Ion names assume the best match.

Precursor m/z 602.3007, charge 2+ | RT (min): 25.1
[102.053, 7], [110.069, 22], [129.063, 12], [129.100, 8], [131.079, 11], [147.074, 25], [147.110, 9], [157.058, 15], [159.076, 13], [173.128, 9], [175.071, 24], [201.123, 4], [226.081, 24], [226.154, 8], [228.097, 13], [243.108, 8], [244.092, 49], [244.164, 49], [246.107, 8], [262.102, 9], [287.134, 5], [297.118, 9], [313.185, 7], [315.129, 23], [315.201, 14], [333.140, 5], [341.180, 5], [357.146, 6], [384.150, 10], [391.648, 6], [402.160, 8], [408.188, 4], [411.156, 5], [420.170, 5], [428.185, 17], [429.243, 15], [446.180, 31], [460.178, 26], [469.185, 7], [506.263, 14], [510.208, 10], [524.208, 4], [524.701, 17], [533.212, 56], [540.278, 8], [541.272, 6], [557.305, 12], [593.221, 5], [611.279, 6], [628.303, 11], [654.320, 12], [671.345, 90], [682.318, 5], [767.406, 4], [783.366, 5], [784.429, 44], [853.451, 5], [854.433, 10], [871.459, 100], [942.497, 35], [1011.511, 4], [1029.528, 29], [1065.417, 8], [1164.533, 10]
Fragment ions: 147.110 is y1, 244.164 is y2, 315.201 is y3, 429.243 is y4, 557.305 is y5, 671.345 is y6, 784.429 is y7, 871.459 is y8, 942.497 is y9, 1029.528 is y10, 175.071 is b2, 262.102 is b3, 333.140 is b4, 420.170 is b5, 226.154 is y2-H2O, 540.278 is y5-NH3, 654.320 is y6-NH3, 767.406 is y7-NH3, 853.451 is y8-H2O, 854.433 is y8-NH3, 1011.511 is y10-H2O, 506.263 is y10-H2O 2+, 157.058 is b2-H2O, 244.092 is b3-H2O, 315.129 is b4-H2O, 402.160 is b5-H2O, 147.074 is a2, 159.076 is internal SA, 173.128 is internal SI-CO, 201.123 is internal SI, 228.097 is internal SSA-H2O, 243.108 is internal NQ, 246.107 is internal SSA, 428.185 is internal NQNA
Ranked matches:
1. SSSASINQNAPK [firm]
Modified residues: none
Molecular formula: C48H82N16O20
Error: -1.9 ppm
Matched intensity: 67%
Bond coverage: 10 of 11
Residues whose order the peaks leave open: none

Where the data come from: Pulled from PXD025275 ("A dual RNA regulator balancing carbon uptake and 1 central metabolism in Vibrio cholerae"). Sampled organism(s): Vibrio cholerae O1 biovar El Tor str. N16961. The digest was prepared with trypsin. Fragment spectra were generated by HCD and measured on Q Exactive Plus.